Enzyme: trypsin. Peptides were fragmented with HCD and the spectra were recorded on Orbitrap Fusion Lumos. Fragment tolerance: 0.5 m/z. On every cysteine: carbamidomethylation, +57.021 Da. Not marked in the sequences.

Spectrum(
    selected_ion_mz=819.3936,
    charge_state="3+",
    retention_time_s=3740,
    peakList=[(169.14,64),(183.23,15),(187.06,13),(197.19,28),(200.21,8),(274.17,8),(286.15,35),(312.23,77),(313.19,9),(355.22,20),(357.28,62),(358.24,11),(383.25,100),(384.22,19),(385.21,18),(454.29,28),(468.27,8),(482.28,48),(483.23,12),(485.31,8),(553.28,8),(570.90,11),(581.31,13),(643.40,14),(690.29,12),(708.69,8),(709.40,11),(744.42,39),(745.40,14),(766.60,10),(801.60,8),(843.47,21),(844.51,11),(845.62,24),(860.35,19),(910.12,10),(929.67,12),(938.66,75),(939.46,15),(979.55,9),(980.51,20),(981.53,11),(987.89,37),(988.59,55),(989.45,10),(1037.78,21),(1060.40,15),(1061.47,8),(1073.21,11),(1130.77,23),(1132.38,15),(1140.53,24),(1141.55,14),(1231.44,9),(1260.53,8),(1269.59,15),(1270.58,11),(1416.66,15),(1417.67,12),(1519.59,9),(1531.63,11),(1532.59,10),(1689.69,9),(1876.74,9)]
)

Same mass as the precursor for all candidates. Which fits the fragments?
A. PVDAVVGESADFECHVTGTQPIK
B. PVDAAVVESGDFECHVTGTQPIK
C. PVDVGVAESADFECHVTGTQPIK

A
Tally of matched b and y ions: 27 for A, 21 for B and 22 for C.

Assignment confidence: 0.99
Assigned peaks: 169.14: a2; 197.19: b2; 312.23: b3; 355.22: a4; 357.28: y3; 358.24: y3+i; 383.25: b4; 384.22: b4+i; 454.29: a5; 468.27: y4-NH3; 482.28: b5; 483.23: b5+i; 485.31: y4; 570.90: y10²⁺; 581.31: b6; 643.40: y6; 708.69: y12²⁺; 744.42: y7; 745.40: y7+i; 766.60: y13²⁺; 801.60: y14²⁺; 843.47: y8; 844.51: y8+i; 845.62: y15²⁺; 910.12: y16²⁺; 929.67: y17-H2O²⁺; 938.66: y17²⁺; 980.51: y9; 981.53: y9+i; 987.89: y18²⁺; 1037.78: y19²⁺; 1073.21: y20²⁺; 1130.77: y21²⁺; 1140.53: y10; 1141.55: y10+i; 1269.59: y11; 1270.58: y11+i; 1416.66: y12; 1417.67: y12+i; 1531.63: y13; 1532.59: y13+i; 1689.69: y15